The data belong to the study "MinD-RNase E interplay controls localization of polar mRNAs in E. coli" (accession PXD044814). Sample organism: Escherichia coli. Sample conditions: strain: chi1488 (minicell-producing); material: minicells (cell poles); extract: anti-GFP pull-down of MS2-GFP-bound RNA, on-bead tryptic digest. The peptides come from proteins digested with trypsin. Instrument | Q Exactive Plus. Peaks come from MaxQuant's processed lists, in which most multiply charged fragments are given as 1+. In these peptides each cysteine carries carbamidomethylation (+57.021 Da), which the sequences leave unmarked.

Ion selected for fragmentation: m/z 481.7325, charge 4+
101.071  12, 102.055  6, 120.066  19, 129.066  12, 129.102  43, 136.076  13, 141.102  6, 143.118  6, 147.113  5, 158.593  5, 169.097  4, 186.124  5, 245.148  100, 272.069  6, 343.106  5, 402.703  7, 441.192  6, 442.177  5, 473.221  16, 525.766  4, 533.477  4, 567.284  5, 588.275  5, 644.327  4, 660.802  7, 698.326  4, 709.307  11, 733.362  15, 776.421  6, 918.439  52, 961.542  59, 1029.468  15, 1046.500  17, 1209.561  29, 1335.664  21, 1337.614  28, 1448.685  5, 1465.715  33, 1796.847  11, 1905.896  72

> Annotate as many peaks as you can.
245.148 y4++, 733.362 y6, 402.703 y7++, 918.439 y8, 1046.500 y9, 1209.561 y10, 1337.614 y11, 1465.715 y12, 660.802 b11++, 1029.468 y9-NH3, 1448.685 y12-NH3, 272.069 b2-NH3, 343.106 b3-NH3, 441.192 b4-H2O, 442.177 b4-NH3, 698.326 b6-NH3, 709.307 b12-H2O++, 101.071 a1, 102.055 imm. E, 136.076 imm. Y

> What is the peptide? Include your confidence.
1) QCAVKQYQNAEDTRGR	firm

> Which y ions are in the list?
y4, y6, y7, y8, y9, y10, y11 and y12.

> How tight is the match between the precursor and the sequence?
Error -0.4 ppm vs. calculated m/z 481.7327.

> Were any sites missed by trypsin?
The number of missed sites is 2: after K5 and R14.